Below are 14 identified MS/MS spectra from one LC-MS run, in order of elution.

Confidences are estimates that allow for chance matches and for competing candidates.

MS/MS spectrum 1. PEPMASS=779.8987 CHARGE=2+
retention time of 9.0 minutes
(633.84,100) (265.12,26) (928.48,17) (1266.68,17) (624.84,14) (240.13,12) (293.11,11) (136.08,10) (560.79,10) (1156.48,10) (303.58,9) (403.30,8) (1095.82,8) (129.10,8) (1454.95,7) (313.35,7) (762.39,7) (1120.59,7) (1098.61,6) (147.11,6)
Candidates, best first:
1) YEPAAVSEHGDKKK 0.90
Peak assignments:
- y(1)-H2O, 129.10
- Y immonium, 136.08
- y(1), 147.11
- int(PAA), 240.13
- a(2), 265.12
- b(2), 293.11
- y(3), 403.30
- y(12)-H2O 2+, 624.84
- y(12) 2+, 633.84
- y(8), 928.48
- y(10), 1098.61
- b(11), 1156.48
- y(12), 1266.68

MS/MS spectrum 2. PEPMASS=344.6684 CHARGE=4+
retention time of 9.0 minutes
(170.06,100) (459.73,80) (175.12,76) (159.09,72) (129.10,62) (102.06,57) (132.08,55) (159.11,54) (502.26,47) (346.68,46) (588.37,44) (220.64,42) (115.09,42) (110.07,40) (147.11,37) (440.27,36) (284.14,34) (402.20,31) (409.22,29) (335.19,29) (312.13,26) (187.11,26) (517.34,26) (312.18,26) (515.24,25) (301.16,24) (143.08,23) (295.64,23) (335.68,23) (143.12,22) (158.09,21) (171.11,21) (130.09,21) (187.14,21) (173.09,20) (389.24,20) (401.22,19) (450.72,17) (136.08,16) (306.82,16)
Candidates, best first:
1) WAAEPEHDHRK 0.90
Peak assignments:
- E immonium, 102.06
- H immonium, 110.07
- y(1)-H2O, 129.10
- y(1)-NH3, 130.09
- y(1), 147.11
- W immonium, 159.09
- y(3) 2+, 220.64
- y(7) 3+, 306.82
- y(5) 2+, 346.68
- y(6)-H2O 2+, 402.20
- y(3), 440.27
- y(7)-H2O 2+, 450.72
- y(7) 2+, 459.73
- y(8)-H2O 2+, 515.24

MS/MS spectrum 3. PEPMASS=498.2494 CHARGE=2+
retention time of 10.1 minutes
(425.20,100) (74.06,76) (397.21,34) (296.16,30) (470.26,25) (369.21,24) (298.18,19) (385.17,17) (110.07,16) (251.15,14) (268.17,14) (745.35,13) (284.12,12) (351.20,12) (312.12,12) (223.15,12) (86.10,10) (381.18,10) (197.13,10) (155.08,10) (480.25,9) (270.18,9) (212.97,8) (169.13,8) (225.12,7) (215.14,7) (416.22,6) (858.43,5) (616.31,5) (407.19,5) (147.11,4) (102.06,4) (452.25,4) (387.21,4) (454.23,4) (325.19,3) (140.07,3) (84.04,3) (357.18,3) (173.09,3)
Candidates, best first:
1) HLEAEPGSR 0.90
Peak assignments:
- E-H2O immonium, 84.04
- L/I immonium, 86.10
- E immonium, 102.06
- H immonium, 110.07
- a(2), 223.15
- b(2), 251.15
- y(4), 416.22
- y(6), 616.31
- y(7), 745.35
- y(8), 858.43

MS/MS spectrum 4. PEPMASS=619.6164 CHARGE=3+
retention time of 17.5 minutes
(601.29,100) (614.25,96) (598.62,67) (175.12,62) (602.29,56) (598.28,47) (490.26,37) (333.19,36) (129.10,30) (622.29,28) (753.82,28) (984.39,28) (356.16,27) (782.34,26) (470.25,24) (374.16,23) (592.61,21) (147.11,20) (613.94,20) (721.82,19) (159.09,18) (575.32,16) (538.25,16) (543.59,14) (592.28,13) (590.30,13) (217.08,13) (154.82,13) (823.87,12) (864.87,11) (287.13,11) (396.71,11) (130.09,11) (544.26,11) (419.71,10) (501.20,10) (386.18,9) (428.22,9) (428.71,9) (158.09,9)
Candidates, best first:
1) (ac)-ADNRDPASDQM(ox)KHWK 0.99
Peak assignments:
- y(1)-H2O, 129.10
- y(1)-NH3, 130.09
- y(1), 147.11
- W immonium, 159.09
- y(2), 333.19
- b(6) 2+, 356.16
- int(DNR), 386.18
- y(6)-NH3 2+, 428.71
- y(3), 470.25
- int(DNRD), 501.20
- y(8) 2+, 538.25
- y(13) 3+, 543.59
- y(10)-CH4SO 2+, 590.30
- precursor-NH3 3+, 613.94
- b(5), 614.25
- y(10) 2+, 622.29
- b(13)-H2O 2+, 753.82
- b(7), 782.34
- b(9), 984.39

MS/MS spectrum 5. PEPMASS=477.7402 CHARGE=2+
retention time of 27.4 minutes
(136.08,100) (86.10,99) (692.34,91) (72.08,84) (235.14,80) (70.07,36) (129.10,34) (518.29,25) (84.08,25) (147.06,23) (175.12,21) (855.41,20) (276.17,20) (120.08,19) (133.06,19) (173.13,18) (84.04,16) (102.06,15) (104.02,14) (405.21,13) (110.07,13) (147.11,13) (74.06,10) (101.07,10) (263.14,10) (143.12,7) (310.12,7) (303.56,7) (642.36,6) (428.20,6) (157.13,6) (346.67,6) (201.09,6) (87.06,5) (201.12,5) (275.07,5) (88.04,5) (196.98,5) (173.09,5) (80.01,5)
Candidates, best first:
1) VYC(pam)LETR 0.99
Peak assignments:
- V immonium, 72.08
- T immonium, 74.06
- E-H2O immonium, 84.04
- L/I immonium, 86.10
- E immonium, 102.06
- Y immonium, 136.08
- y(1), 175.12
- a(2), 235.14
- b(2), 263.14
- y(2), 276.17
- y(5) 2+, 346.67
- y(3), 405.21
- y(6) 2+, 428.20
- y(4), 518.29
- y(5), 692.34
- y(6), 855.41

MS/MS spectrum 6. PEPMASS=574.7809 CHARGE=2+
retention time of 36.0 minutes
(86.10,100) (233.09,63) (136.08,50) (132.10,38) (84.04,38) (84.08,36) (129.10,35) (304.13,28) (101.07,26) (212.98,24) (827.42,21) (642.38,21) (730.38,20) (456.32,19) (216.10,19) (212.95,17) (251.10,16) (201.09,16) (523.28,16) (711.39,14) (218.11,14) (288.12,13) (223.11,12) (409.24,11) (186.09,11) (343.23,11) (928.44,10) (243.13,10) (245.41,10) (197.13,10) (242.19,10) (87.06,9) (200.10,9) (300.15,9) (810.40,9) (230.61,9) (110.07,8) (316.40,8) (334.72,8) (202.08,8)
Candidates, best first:
1) YSAPPTLNSQA 0.90
Peak assignments:
- Q-NH3 immonium, 84.04
- L/I immonium, 86.10
- N immonium, 87.06
- Q immonium, 101.07
- Y immonium, 136.08
- y(2)-H2O, 200.10
- y(2)-NH3, 201.09
- int(NS), 202.08
- int(SQ), 216.10
- y(2), 218.11
- a(2), 223.11
- b(2)-H2O, 233.09
- b(2), 251.10
- y(3)-NH3, 288.12
- b(3)-H2O, 304.13
- int(PPTL), 409.24
- int(PPTLN), 523.28
- b(7), 730.38
- y(8)-NH3, 810.40
- y(8), 827.42

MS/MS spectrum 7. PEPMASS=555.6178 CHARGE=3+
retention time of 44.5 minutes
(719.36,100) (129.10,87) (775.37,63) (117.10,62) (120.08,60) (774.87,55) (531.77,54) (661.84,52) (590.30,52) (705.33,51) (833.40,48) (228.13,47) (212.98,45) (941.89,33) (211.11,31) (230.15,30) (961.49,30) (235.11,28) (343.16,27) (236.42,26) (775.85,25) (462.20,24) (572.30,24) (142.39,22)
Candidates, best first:
1) VQDFLTKQDQWTR 0.99
Peak assignments:
- F immonium, 120.08
- b(2)-NH3, 211.11
- b(2), 228.13
- int(TK), 230.15
- b(3), 343.16
- y(8) 2+, 531.77
- y(4)-H2O, 572.30
- y(4), 590.30
- y(10) 2+, 661.84
- y(5), 705.33
- y(11) 2+, 719.36
- y(12)-NH3 2+, 774.87
- y(12)-NH3 2+ isotope, 775.37
- y(6), 833.40
- y(7), 961.49

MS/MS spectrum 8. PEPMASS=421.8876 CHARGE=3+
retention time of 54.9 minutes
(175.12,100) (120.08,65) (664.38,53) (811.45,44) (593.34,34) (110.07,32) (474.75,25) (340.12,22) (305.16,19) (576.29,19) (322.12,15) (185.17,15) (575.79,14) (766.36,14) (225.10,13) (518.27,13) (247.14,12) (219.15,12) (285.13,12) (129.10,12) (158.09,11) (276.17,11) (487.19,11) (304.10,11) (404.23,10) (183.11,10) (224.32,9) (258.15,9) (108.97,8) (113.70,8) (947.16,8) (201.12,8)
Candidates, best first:
1) LDSHFAGLFTR 0.99
Peak assignments:
- H immonium, 110.07
- F immonium, 120.08
- y(1)-NH3, 158.09
- y(1), 175.12
- a(2), 201.12
- int(SH), 225.10
- y(2)-H2O, 258.15
- y(2), 276.17
- int(HF), 285.13
- int(DSH-H2O), 322.12
- int(DSH), 340.12
- y(8) 2+, 474.75
- y(9) 2+, 518.27
- y(10) 2+, 575.79
- y(10) 2+ isotope, 576.29
- y(5), 593.34
- y(6), 664.38
- y(7), 811.45

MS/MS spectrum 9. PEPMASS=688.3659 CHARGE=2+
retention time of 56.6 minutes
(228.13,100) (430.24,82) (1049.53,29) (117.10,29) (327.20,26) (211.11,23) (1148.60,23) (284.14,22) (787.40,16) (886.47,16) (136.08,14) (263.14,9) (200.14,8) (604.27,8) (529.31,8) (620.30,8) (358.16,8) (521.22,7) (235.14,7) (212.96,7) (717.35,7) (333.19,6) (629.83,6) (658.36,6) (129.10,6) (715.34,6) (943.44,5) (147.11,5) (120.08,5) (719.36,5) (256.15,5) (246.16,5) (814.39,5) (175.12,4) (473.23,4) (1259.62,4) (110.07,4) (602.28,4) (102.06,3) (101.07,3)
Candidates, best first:
1) VQVYVEEVPWK 0.99
Peak assignments:
- Q immonium, 101.07
- E immonium, 102.06
- y(1)-H2O, 129.10
- Y immonium, 136.08
- y(1), 147.11
- a(2), 200.14
- b(2)-NH3, 211.11
- b(2), 228.13
- int(VY-CO), 235.14
- int(VY), 263.14
- int(PW), 284.14
- b(3), 327.20
- y(2), 333.19
- int(VEE), 358.16
- y(3), 430.24
- int(YVEE), 521.22
- y(4), 529.31
- y(10)-H2O 2+, 629.83
- y(5), 658.36
- y(6), 787.40
- y(7), 886.47
- y(8), 1049.53
- y(9), 1148.60
- y(10)-NH3, 1259.62
Probable second peptide in the scan: RAEDGSVIDYELIDQDAR, charge 3, m/z 689.00; its peaks: y(1) 175.12, y(2) 246.16, y(5) 604.27, b(7) 715.34, y(6) 717.35, b(9) 943.44

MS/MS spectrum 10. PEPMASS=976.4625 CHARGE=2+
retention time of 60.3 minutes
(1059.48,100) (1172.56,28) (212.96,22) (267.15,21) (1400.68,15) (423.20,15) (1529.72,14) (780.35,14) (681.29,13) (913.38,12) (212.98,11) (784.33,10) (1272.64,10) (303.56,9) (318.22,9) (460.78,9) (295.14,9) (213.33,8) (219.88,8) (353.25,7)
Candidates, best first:
1) FFQEEVIPYHAEWEK 0.90
Peak assignments:
- a(2), 267.15
- b(2), 295.14
- b(3), 423.20
- b(5), 681.29
- b(6), 780.35
- y(8), 1059.48
- y(9), 1172.56
- y(11), 1400.68
- y(12), 1529.72

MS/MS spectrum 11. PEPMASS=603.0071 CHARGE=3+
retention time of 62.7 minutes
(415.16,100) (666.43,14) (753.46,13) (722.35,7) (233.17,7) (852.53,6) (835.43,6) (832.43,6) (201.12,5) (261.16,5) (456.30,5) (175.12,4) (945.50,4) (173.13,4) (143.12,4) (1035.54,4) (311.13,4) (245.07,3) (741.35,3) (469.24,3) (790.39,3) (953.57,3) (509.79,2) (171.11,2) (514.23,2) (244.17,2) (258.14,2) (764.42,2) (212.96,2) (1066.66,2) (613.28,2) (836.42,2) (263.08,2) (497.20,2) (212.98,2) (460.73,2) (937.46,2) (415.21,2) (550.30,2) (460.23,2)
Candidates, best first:
1) QAQGEVQLTVSPLPALR 0.99
Peak assignments:
- y(1), 175.12
- b(3)-NH3, 311.13
- y(4), 456.30
- b(5)-NH3, 497.20
- b(5), 514.23
- b(6), 613.28
- y(6), 666.43
- b(7), 741.35
- y(7), 753.46
- b(8)-H2O, 836.42
- y(8), 852.53
- b(9)-H2O, 937.46
- y(9), 953.57
- y(10), 1066.66

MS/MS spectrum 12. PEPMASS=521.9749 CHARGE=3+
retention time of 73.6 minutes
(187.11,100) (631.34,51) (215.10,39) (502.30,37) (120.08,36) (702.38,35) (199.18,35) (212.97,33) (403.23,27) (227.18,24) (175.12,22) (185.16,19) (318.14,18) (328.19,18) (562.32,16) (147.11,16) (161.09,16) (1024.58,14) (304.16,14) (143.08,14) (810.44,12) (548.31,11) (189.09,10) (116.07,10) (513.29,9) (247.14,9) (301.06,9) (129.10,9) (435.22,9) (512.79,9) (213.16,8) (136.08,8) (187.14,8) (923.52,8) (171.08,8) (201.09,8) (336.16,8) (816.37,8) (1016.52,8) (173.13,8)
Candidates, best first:
1) DVLLVTLNHLDAIK 0.99
Peak assignments:
- y(1)-H2O, 129.10
- y(1), 147.11
- a(2), 187.11
- b(2), 215.10
- b(3), 328.19
- y(9) 2+, 512.79
- y(9) 2+ isotope, 513.29
- y(10) 2+, 562.32
- y(7), 810.44
- y(8), 923.52
- y(9), 1024.58
Probable second peptide in the scan: STFVLSNLAEVVER, charge 3, m/z 521.95; its peaks: y(1) 175.12, b(2) 189.09, y(2) 304.16, y(3) 403.23, b(4) 435.22, y(4) 502.30, b(5) 548.31, y(5) 631.34, y(6) 702.38

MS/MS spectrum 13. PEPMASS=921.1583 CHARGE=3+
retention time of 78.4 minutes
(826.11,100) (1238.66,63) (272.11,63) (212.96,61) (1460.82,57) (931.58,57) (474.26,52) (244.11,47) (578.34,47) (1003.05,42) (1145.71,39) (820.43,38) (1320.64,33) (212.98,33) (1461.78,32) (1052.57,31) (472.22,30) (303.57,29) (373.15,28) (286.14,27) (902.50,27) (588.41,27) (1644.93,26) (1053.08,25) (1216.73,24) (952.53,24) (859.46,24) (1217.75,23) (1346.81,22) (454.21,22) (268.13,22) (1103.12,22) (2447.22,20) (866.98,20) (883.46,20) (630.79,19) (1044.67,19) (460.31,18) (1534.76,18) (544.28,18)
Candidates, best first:
1) GEVPC(pam)TVTTASALDEATLTELKTVLK 0.90
Peak assignments:
- b(3)-H2O, 268.13
- b(3), 286.14
- int(PC(pam)T), 373.15
- y(4), 460.31
- int(VPC(pam)T), 472.22
- y(5), 588.41
- y(23) 3+, 826.11
- y(8), 931.58
- y(18) 2+, 952.53
- y(19) 2+, 1003.05
- y(9), 1044.67
- y(21) 2+, 1103.12
- y(10), 1145.71
- y(11), 1216.73
- y(23) 2+, 1238.66
- y(13), 1460.82
- y(15), 1644.93

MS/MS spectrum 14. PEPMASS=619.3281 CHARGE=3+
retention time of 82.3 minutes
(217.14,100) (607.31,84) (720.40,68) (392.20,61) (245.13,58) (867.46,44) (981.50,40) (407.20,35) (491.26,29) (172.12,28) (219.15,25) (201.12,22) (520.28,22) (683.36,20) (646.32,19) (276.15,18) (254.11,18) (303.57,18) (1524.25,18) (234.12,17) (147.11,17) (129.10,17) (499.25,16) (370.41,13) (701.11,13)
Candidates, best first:
1) MIFVPSSLNFLSLMEK 0.99
Peak assignments:
- y(1)-H2O, 129.10
- y(1), 147.11
- int(SL), 201.12
- a(2), 217.14
- b(2), 245.13
- y(2), 276.15
- b(3), 392.20
- y(3), 407.20
- b(4), 491.26
- int(PSSLN), 499.25
- y(4), 520.28
- y(5), 607.31
- int(PSSLNF), 646.32
- y(12) 2+, 683.36
- y(6), 720.40
- y(7), 867.46
- y(8), 981.50

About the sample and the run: Species: Bos taurus. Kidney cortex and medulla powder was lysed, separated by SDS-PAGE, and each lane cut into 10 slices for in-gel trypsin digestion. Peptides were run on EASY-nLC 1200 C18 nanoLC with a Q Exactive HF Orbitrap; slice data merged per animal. The sample: strain: German Holstein; material: kidney cortex and medulla; medium: total mixed ration, 15% crude protein. Digested with trypsin. Recorded on Q Exactive HF.